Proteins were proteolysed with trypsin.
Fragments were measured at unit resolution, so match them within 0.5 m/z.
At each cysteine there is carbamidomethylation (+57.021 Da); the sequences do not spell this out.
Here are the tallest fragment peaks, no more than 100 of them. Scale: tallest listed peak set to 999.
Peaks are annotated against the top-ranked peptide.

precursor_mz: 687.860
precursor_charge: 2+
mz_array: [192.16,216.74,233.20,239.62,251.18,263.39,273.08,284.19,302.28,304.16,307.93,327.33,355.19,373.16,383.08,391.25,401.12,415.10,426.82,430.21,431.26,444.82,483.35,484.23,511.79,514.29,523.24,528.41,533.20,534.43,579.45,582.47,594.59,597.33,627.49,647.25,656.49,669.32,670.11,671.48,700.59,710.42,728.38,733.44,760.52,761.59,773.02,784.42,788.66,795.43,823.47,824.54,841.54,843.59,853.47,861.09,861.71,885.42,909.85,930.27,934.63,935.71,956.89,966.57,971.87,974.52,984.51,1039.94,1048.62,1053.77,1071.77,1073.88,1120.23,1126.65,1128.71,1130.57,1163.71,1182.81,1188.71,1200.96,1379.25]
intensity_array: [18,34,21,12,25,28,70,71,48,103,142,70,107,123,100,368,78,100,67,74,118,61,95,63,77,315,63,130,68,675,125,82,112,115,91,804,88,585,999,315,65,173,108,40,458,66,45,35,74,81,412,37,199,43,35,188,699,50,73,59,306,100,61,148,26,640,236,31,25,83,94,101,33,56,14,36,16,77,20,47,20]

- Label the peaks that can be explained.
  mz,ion
304.16,y2
391.25,y3
534.43,y4
647.25,y5
760.52,y6
861.71,y7
431.26,y7 2+
974.52,y8
1073.88,y9
1188.71,y10
302.28,b3
401.12,b4
514.29,b5
728.38,b7
841.54,b8
984.51,b9
1071.77,b10
843.59,y7-H2O
528.41,y9-H2O 2+
284.19,b3-H2O
383.08,b4-H2O
597.33,b6-H2O
710.42,b7-H2O
823.47,b8-H2O
966.57,b9-H2O
1053.77,b10-H2O
1182.81,b11-H2O
373.16,a4 or y3-H2O
761.59,y6 M+1
824.54,b8-H2O M+1

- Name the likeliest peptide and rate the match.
  EGDVLTLLE[+14.0157]SER
Reliability: 90%

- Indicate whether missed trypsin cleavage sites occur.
  There are none.